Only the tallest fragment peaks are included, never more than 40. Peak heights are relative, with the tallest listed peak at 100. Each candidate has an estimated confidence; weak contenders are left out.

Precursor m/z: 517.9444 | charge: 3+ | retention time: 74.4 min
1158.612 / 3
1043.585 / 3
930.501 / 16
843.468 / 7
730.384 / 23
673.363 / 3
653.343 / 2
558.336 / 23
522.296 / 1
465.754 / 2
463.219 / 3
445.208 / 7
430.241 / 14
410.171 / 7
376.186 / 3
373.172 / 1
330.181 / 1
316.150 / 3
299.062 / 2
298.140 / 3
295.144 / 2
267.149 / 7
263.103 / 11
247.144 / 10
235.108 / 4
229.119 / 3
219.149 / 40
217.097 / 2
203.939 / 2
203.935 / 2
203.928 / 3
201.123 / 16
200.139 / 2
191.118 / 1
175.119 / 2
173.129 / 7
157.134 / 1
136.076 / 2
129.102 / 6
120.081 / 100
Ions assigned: 175.12 y1, 430.24 y4, 558.34 y5, 673.36 y6, 730.38 y7, 843.47 y8, 930.50 y9, 465.75 y9^2, 1043.59 y10, 522.30 y10^2, 1158.61 y11, 653.34 y12^2, 247.14 b2, 219.15 a2, 173.13 int. IS-CO, 201.12 int. IS, 229.12 int. DI, 235.11 int. FD-CO, 263.10 int. FD, 267.15 int. FF-CO, 295.14 int. FF, 298.14 int. DIS-H2O, 316.15 int. DIS, 373.17 int. SIGD, 376.19 int. FDI, 410.17 int. FFD, 463.22 int. FDIS, 120.08 immonium F
Candidate: VFFDISIGDKPTGR (confidence 99%)
PTMs: none; Theoretical neutral mass: 1550.8093 Da; Intensity explained: 91%; Backbone bonds with an ion: 10 of 13; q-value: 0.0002

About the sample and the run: For digestion, trypsin was used. The mass spectrometer used for acquisition was Q Exactive.